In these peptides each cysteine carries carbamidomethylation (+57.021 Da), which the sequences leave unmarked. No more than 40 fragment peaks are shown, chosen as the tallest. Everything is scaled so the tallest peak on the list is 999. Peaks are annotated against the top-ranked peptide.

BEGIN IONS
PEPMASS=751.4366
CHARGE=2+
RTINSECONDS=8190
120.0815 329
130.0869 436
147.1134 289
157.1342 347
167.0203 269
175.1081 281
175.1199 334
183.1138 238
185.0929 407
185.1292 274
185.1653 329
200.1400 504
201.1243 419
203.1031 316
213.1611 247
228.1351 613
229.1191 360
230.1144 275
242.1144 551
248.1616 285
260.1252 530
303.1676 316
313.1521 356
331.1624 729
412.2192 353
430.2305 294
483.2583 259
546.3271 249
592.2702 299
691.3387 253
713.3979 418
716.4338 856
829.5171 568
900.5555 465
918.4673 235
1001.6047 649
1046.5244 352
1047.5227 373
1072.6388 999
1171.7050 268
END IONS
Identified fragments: 147.1134 (y1), 248.1616 (y2), 546.3271 (y5), 716.4338 (y7), 829.5171 (y8), 900.5555 (y9), 1001.6047 (y10), 1072.6388 (y11), 1171.7050 (y12), 203.1031 (b2), 260.1252 (b3), 331.1624 (b4), 430.2305 (b5), 130.0869 (y1-17), 185.0929 (b2-18), 242.1144 (b3-18), 313.1521 (b4-18), 412.2192 (b5-18), 483.2583 (b6-18), 175.1081 (a2), 303.1676 (a4), 157.1342 (int AL-28), 185.1292 (int AL), 200.1400 (int LN-28), 228.1351 (int LN), 230.1144 (int TGA)
Top candidate: TTGAVATALGLNALTK (very high, 99%)
Modified residues: none
Precursor mass error: +5.0 ppm
Protein: Sideroflexin-1 (SFXN1, Q9H9B4)
Position in protein: 155-170
Taxon: Homo sapiens
Residues the ladder does not order: G10-L11, N12-L14

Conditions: Origin (species): Homo sapiens. Recorded for this sample: method: Q Exactive, LC-MS/MS. Fragment ions were generated by HCD.